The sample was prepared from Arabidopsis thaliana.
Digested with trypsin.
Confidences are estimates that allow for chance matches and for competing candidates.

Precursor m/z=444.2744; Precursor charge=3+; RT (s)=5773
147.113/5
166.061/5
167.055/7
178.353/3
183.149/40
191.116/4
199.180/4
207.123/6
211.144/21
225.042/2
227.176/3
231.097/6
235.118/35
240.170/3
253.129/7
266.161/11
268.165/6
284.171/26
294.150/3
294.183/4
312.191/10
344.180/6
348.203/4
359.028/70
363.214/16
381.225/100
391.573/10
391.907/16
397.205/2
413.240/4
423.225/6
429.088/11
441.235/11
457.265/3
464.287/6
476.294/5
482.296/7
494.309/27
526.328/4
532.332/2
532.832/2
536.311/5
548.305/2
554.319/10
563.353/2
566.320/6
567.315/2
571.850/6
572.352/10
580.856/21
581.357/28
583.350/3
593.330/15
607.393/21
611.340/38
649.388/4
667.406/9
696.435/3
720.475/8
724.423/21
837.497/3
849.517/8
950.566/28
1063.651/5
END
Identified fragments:
- 147.11: y1
- 284.17: y2
- 381.23: y3
- 191.12: y3++
- 494.31: y4
- 607.39: y5
- 720.48: y6
- 849.52: y7
- 950.57: y8
- 1063.65: y9
- 532.33: y9++
- 580.86: y10++
- 268.17: b2
- 482.30: b4
- 611.34: b5
- 724.42: b6
- 266.16: y2-H2O
- 363.21: y3-H2O
- 571.85: y10-H2O++
- 464.29: b4-H2O
- 593.33: b5-H2O
- 240.17: a2
- 183.15: internal PL-CO
- 199.18: internal LL-CO
- 207.12: internal PH-CO
- 211.14: internal PL
- 227.18: internal LL
- 231.10: internal TE
- 235.12: internal PH
- 294.18: internal PLT-H2O
- 312.19: internal PLT
- 344.18: internal LTE
- 348.20: internal LPH
- 441.24: internal PLTE
- 457.27: internal LTEL
- 554.32: internal PLTEL
- 667.41: internal PLTELL
- 532.83: y9++ M+1
- 581.36: y10++ M+1
Putative IDs:
  [Carbamidomethyl]-IPLTELLLPHK (90%)
PTMs: carbamidomethylation on the N-terminus; Chemical formula: C63H107N15O16; Calculated monoisotopic mass: 1329.8020 Da; Share of listed intensity explained: 75%; Bond coverage: 10 of 10; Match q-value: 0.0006; Order not fixed by the main ion series: none